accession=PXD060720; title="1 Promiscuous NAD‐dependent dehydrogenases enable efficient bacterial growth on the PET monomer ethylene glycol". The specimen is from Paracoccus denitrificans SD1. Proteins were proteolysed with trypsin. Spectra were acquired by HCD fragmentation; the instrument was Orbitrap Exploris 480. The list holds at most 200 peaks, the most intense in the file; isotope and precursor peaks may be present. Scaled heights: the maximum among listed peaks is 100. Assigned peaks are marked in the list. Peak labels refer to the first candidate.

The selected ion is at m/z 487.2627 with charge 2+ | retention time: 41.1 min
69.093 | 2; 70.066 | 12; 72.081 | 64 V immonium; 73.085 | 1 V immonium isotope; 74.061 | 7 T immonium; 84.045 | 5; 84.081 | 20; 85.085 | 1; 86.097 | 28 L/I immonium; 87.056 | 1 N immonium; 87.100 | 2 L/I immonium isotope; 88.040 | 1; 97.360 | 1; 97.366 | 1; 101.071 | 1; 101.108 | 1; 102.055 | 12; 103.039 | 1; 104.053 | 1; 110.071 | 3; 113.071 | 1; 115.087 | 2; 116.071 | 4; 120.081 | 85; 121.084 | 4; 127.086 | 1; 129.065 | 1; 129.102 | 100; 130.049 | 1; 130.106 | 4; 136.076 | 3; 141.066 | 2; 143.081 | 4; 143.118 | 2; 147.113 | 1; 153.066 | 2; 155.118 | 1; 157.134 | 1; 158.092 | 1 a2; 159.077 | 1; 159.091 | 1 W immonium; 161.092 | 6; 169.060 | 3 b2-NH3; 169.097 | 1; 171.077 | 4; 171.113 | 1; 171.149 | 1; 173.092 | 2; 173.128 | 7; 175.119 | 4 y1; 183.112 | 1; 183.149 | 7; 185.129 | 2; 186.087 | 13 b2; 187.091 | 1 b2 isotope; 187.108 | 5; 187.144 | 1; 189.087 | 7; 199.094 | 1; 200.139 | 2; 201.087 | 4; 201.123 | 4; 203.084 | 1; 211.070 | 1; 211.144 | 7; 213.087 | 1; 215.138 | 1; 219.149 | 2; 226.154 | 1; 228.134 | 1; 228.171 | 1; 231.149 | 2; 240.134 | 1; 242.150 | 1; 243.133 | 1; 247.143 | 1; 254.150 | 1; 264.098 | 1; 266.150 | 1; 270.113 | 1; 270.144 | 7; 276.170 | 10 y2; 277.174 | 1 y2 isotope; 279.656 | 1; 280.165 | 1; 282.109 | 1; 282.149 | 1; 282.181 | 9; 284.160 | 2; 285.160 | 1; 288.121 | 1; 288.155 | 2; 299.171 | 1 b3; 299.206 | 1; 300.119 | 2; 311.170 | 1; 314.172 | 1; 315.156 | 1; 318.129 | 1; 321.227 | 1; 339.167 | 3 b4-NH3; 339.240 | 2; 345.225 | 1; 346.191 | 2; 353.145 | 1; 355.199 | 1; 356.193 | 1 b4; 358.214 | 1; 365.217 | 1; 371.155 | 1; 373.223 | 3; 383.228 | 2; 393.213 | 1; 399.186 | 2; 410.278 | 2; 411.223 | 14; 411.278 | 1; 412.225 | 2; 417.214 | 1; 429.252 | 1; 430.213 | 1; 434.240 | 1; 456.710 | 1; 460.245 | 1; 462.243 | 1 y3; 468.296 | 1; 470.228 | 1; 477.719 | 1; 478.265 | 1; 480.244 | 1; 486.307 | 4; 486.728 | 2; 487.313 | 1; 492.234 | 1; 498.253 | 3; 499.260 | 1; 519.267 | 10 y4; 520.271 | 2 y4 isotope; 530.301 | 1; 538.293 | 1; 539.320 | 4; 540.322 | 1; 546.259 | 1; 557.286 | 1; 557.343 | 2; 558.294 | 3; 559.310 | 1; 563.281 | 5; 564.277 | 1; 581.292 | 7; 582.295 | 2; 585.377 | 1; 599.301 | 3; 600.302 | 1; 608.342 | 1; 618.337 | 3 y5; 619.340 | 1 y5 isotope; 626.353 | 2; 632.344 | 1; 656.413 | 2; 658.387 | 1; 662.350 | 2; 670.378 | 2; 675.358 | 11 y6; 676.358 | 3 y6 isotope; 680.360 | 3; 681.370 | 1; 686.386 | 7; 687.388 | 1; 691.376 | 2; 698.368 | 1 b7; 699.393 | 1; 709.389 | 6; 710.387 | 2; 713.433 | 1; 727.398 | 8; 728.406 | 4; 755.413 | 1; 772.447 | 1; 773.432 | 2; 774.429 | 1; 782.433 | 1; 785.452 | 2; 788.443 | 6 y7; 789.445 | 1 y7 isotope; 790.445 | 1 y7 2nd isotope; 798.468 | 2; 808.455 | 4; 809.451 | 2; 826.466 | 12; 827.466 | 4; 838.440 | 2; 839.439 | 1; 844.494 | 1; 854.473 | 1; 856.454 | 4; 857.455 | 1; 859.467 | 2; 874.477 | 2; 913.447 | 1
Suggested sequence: ANLGVGWTR
Estimated probability: 99%
Monoisotopic mass: 972.5141 Da | Precursor mass error: -3.4 ppm | Explained intensity: 24% | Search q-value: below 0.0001 | Protein match: LPS-assembly protein LptD (lptD, A1B0G7) | Species: Paracoccus denitrificans | Residues whose order the peaks leave open: A1-N2